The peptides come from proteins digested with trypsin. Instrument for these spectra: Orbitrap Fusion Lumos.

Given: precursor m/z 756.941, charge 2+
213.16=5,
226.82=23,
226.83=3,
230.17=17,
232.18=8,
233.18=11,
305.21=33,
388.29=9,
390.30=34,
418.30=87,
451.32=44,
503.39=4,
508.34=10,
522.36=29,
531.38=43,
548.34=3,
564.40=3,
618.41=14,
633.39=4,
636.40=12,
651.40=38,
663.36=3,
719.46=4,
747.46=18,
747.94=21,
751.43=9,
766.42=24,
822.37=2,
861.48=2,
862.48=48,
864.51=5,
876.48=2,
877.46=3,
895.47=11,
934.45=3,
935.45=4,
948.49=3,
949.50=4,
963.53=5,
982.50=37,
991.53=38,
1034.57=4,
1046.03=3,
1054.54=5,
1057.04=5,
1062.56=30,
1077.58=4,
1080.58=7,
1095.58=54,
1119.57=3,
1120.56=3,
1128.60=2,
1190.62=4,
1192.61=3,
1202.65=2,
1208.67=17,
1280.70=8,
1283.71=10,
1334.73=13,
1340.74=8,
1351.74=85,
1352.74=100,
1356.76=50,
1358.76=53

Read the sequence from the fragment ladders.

Given a precursor m/z of 756.941 and a charge of 2+, the neutral mass equals 1511.867 Da.

y ladder, starting at 19.018 for water plus a proton, read from the C-terminus:
y1 451.32: +432.30 = K(+304.21)
y2 522.36: +71.04 = A
y3 651.40: +129.04 = E
y4 766.42: +115.02 = D
y5 895.47: +129.05 = E
y6 982.50: +87.03 = S
y7 1095.58: +113.08 = L/I
MH+ exceeds the last y ion by 417.29, corresponding to L/I with the terminal +304.21

b series from the N-terminal end, starting value H+ (1.007):
b1 418.30: +417.29 = L/I with the terminal +304.21
b2 531.38: +113.08 = L/I
b3 618.41: +87.03 = S
b4 747.46: +129.05 = E
b5 862.48: +115.02 = D
b6 991.53: +129.05 = E
b7 1062.56: +71.03 = A
From the final b ion to the full peptide (MH+, water subtracted): 432.30 = K(+304.21)

Assigned peptide (tmtpro)-ILSEDEAK(tmtpro), theoretical mass 1511.869 Da. Note that the steps do not separate L from I.

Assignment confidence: firm
Fragment ions: 451.32 y1, 522.36 y2, 651.40 y3, 766.42 y4, 895.47 y5, 982.50 y6, 1095.58 y7, 418.30 b1, 531.38 b2, 618.41 b3, 747.46 b4, 862.48 b5, 991.53 b6, 1062.56 b7, 633.39 y3-H2O, 877.46 y5-H2O, 1077.58 y7-H2O, 390.30 a1, 503.39 a2, 719.46 a4, 963.53 a6, 1034.57 a7, 747.94 p-H2O 2+, 305.21 whole tag